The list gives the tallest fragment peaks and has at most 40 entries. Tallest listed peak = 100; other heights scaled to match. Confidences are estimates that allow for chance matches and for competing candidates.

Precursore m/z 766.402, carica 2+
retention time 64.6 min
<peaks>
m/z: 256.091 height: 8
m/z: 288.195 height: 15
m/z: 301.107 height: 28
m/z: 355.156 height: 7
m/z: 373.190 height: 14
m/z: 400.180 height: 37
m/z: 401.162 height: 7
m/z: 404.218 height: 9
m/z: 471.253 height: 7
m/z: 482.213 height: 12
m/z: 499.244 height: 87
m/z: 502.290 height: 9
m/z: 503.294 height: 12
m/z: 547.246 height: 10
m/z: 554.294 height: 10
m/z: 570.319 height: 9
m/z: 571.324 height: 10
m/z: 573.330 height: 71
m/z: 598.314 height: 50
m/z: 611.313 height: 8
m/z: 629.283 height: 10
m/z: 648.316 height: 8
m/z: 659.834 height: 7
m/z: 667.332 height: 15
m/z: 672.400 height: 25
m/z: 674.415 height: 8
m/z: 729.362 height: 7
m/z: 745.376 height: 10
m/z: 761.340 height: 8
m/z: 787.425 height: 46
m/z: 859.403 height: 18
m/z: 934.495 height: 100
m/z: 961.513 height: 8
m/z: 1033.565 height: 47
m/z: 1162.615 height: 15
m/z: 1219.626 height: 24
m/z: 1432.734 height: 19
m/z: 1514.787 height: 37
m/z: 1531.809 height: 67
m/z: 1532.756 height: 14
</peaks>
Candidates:
- VVNGEVFDVAVDLR - 99%
Chemical formula: C68H110N18O22
Theoretical neutral mass: 1530.8042 Da
Intensity explained: 73%
Bond coverage: 11 of 13
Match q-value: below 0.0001
Neutral mass: 1530.789 Da
Peak labels:
* 288.20 = y2 +LR
* 502.29 = y4 +VD
* 573.33 = y5 +A
* 672.40 = y6 +V
* 787.43 = y7 +D
* 934.50 = y8 +F
* 1033.57 = y9 +V
* 1162.62 = y10 +E
* 1219.63 = y11 +G
* 667.33 = y12++ +N
* 1432.73 = y13 +V
* 499.24 = b5
* 598.31 = b6 +V
* 745.38 = b7 +F
* 482.21 = b5-NH3
* 471.25 = a5
* 570.32 = a6
* 1531.81 = parent
* 400.18 = int VNGE

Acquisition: Proteolysis was carried out with trypsin.